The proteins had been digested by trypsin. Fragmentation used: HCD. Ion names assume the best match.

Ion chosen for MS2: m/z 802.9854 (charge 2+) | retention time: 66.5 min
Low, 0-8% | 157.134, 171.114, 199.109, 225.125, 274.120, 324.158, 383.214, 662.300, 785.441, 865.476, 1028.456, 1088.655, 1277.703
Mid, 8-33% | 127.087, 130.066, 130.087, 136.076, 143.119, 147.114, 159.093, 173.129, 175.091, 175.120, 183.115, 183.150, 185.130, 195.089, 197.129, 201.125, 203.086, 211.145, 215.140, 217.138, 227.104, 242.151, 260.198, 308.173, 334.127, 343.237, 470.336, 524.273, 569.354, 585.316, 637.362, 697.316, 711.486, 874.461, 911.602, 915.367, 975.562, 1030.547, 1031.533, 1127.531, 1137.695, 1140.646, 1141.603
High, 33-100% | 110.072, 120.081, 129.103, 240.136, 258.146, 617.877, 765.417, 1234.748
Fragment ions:
| m/z | ion |
|---|---|
| 147.114 | y_1 |
| 260.198 | y_2 |
| 470.336 | y_4 |
| 711.486 | y_6 |
| 911.602 | y_8 |
| 1137.695 | y_10 |
| 569.354 | y_10++ |
| 1234.748 | y_11 |
| 617.877 | y_11++ |
| 201.125 | b_2 |
| 258.146 | b_3 |
| 129.103 | y_1-H2O |
| 130.087 | y_1-NH3 |
| 183.115 | b_2-H2O |
| 240.136 | b_3-H2O |
| 173.129 | a_2 |
| 324.158 | PPE internal |
| 524.273 | PPETV internal |
| 637.362 | PPETVL internal |
Best candidate: LSGLPPETVLQPLLK
Estimated confidence: very strong
Modified residues: none
Precursor mass error: +0.8 ppm
Matched intensity: 43%
Bond coverage: 9 of 14
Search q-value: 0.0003
Stretches of unproven order: L1-S2, P6-E7, T8-V9, L10-Q11, P12-L13